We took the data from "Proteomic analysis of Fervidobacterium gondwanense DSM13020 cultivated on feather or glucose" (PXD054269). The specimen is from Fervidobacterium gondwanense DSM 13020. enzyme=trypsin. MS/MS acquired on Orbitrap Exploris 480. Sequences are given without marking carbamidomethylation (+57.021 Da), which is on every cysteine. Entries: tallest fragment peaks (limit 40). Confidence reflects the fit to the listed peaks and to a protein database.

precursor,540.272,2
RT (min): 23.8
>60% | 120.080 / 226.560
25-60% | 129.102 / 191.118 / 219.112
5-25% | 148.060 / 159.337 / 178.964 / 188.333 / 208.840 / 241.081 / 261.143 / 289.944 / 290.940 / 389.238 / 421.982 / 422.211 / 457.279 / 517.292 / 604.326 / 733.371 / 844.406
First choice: FAQESGAKIE
Conf.: secure
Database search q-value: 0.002
From protein: Ornithine carbamoyltransferase (SAMN02745226_01553, A0A1M7T590)
Observed mass: 1078.529 Da
Order taken from the database: F1-A2, G6-A7
Matched peaks:
imm. F: 120.080
y1: 148.060
a2: 191.118
b2: 219.112
y2: 261.143
y3: 389.238
y8-H2O²⁺: 422.211
y5: 517.292
y6: 604.326
y7: 733.371
y8-NH3: 844.406